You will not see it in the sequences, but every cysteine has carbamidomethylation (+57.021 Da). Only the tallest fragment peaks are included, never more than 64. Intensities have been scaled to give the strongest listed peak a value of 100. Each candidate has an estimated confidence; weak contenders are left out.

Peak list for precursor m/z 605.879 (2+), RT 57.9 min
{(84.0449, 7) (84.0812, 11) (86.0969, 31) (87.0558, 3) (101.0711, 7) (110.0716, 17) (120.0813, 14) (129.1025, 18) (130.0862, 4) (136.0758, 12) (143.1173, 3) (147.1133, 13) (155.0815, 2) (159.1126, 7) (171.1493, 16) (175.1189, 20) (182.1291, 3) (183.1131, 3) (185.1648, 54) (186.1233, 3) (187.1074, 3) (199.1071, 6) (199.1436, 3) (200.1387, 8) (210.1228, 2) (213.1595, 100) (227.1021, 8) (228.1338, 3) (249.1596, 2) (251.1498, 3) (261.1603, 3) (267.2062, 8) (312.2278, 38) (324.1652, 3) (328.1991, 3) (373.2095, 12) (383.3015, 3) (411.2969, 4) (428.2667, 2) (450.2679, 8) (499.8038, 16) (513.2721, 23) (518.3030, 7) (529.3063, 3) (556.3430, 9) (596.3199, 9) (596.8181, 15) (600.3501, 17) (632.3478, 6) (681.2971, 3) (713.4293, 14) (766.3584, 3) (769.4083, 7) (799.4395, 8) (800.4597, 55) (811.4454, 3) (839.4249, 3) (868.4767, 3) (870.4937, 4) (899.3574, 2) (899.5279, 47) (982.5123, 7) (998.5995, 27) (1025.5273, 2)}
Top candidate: VLVVSIARPEK (secure)
PTMs: none; Explained intensity: 70%; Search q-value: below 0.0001; From protein: Uncharacterized protein (NEMVEDRAFT_v1g175175, A7SWZ6); Residues whose order the peaks leave open: P9-E10
Ion assignments:
  84.0449 Imm-E-H2O
  84.0812 Imm-K-NH3
  86.0969 Imm-L/I
  129.1025 y1-H2O
  130.0862 y1-NH3
  147.1133 y1
  159.1126 int(VS-CO)
  171.1493 int(VV-CO)
  185.1648 a2
  187.1074 int(VS)
  199.1071 int(PE-CO)
  199.1436 int(VV)
  213.1595 b2
  227.1021 int(PE)
  312.2278 b3
  373.2095 y3
  383.3015 a4
  411.2969 b4
  450.2679 y8^2+
  499.8038 y9^2+
  529.3063 y4
  556.3430 y10^2+
  600.3501 y5
  713.4293 y6
  800.4597 y7
  899.5279 y8
  998.5995 y9

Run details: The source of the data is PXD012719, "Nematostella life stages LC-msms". Sample: Nematostella vectensis. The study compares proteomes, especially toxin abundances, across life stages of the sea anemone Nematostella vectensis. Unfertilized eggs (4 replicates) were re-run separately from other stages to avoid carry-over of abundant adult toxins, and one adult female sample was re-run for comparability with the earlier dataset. The proteins had been digested by trypsin. Fragmentation: HCD; instrument: Q Exactive.